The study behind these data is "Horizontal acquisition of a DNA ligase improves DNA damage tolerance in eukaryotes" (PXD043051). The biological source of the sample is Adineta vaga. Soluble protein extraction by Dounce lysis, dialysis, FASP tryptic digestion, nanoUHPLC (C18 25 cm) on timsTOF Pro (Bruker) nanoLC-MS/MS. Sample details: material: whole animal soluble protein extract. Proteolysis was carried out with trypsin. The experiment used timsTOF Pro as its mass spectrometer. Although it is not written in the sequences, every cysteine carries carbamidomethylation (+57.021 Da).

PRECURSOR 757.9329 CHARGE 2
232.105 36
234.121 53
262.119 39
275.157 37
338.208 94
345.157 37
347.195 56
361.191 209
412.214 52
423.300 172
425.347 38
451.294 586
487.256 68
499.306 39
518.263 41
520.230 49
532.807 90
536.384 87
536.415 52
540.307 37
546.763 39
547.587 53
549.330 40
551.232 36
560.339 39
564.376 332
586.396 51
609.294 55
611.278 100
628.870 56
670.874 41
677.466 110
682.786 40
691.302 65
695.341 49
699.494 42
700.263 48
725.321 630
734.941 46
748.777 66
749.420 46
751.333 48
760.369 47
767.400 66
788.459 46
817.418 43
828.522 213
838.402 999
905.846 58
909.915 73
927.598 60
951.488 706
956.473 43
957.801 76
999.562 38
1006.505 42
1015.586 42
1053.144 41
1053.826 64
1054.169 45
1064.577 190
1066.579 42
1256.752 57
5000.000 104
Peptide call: [Gln->pyro-Glu]-QILLIILNYTGDR
Estimated probability: 0.99
Could also be: none
Modifications: cyclisation to pyroglutamate on the N-terminus
Matched intensity: 58%
Backbone bonds with an ion: 6 of 12
Residues the ladder does not order: Q1-L3, Y9-R13
Fragment annotation: 838.402 [y7] | 951.488 [y8] | 725.321 [y6] | 451.294 [b4] | 564.376 [b5] | 1064.577 [y9] | 423.300 [a4] | 677.466 [b6] | 611.278 [y5] | 338.208 [b3] | 536.384 [a5] | 749.420 [precursor-NH3++]